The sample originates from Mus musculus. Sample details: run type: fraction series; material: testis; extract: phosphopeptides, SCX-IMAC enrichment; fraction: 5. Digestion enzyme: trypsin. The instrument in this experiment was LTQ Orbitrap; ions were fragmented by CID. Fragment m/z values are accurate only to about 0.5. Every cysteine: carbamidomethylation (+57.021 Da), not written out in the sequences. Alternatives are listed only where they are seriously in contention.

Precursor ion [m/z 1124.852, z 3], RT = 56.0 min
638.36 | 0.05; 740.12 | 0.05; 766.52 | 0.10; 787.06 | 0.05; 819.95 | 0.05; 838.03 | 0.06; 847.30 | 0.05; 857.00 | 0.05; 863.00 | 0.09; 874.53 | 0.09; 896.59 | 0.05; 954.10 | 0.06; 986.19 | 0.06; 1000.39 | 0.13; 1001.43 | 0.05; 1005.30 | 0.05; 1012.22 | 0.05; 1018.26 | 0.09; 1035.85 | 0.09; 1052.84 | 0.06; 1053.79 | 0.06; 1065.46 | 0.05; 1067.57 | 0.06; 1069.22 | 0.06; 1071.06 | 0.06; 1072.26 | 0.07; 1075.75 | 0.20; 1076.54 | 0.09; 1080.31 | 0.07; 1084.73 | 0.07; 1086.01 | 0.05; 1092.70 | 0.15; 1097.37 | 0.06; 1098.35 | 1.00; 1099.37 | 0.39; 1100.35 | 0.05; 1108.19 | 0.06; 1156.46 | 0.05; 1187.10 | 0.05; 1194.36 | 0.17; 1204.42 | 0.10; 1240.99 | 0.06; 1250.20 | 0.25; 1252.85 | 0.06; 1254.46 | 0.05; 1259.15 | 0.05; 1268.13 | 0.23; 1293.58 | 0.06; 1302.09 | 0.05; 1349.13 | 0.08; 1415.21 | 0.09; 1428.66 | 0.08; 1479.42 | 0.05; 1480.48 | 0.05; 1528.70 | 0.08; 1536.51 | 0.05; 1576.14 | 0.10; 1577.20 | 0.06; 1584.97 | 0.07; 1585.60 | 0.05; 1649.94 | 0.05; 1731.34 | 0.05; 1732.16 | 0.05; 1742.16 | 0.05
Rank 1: AFS(ph)HDSIFIPDGGAESEQTVQAMSQDNILGK
Reliability: 65%
Next best: AFSHDS(ph)IFIPDGGAESEQTVQAMSQDNILGK, 20%
Measured neutral mass: 3371.534 Da
Peak assignments (top candidate): {"874.53": "y8", "1204.42": "y11", "1194.36": "y23^2+", "1268.13": "y24^2+", "1098.35": "b9", "1250.20": "b23^2+", "1415.21": "b26^2+", "1000.39": "b9-H3PO4", "1097.37": "b10-H3PO4", "1576.14": "b29-H2O^2+", "1035.85": "b20-H3PO4^2+ or b19^2+", "1528.70": "b28^2+ or y29-H3PO4^2+", "1001.43": "b9-H3PO4 M+1", "1099.37": "b9 M+1"}